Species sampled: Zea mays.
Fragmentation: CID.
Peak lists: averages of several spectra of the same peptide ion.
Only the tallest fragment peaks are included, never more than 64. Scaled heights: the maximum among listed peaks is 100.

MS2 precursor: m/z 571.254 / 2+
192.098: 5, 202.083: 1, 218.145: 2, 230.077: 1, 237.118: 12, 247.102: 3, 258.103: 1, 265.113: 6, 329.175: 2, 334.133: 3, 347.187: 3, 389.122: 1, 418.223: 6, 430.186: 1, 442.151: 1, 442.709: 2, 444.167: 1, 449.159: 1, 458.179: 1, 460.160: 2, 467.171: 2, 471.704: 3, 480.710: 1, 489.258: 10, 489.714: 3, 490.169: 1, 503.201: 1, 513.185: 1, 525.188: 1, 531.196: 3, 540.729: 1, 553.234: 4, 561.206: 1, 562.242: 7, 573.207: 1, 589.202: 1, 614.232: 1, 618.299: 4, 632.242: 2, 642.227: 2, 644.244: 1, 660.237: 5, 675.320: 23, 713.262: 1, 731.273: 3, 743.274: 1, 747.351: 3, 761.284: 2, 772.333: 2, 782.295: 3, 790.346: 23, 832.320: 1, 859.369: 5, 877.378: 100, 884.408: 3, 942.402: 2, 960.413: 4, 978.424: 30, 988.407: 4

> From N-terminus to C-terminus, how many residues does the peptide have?
Its length is 11 residues.

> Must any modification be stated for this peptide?
The answer is no.

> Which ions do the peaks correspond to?
218.145 (y2); 237.118 (a2); 247.102 (b2-H2O); 258.103 (int(GEA)); 265.113 (b2); 329.175 (y3-H2O); 334.133 (b3-H2O); 347.187 (y3); 389.122 (int(SDGE)); 418.223 (y4); 430.186 (y9-H2O^2+); 449.159 (b4-H2O); 467.171 (b4); 480.710 (y10-H2O^2+); 489.258 (y5); 489.714 (y10^2+); 562.242 (parent-H2O^2+); 618.299 (y6); 675.320 (y7); 772.333 (y8-H2O); 790.346 (y8); 859.369 (y9-H2O); 877.378 (y9); 960.413 (y10-H2O); 978.424 (y10)

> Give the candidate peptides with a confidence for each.
YTSDGEAAEAK
Confidence: 0.99
Runners-up: nothing close

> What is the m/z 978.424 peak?
m/z 978.424 = y10; the last 10 residues (TSDGEAAEAK), charge 1+.

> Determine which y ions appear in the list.
y2, y3, y4, y5, y6, y7, y8, y9 and y10.

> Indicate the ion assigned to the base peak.
m/z 877.378 = y9; the last 9 residues (SDGEAAEAK), charge 1+.